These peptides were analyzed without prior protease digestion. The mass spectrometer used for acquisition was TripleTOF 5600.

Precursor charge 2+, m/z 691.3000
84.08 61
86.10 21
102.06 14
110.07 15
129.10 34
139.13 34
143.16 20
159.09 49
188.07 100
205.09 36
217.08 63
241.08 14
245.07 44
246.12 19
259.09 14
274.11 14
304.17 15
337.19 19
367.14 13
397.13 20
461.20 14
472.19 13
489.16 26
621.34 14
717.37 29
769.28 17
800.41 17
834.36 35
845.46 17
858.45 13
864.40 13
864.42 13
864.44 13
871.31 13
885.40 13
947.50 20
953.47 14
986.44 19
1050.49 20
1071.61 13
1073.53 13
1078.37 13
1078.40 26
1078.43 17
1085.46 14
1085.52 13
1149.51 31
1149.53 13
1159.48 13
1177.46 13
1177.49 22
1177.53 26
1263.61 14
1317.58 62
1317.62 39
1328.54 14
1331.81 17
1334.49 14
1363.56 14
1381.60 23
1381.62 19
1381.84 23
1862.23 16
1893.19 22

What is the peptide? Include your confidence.
DESWM[+15.9949]QREVW
Reliability: near certain

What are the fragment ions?
ion	m/z
y2	304.17
y5	717.37
y6	864.40
y7	1050.49
b2	245.07
b8	1078.43
b9	1177.49
b9-H2O	1159.48
a2	217.08
imm. E	102.06
imm. W	159.09

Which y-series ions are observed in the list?
y2, y5, y6 and y7.

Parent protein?
Lysine-specific demethylase 2A (KDM2A, Q9Y2K7), residues 889 to 898.

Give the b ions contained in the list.
b2, b8 and b9.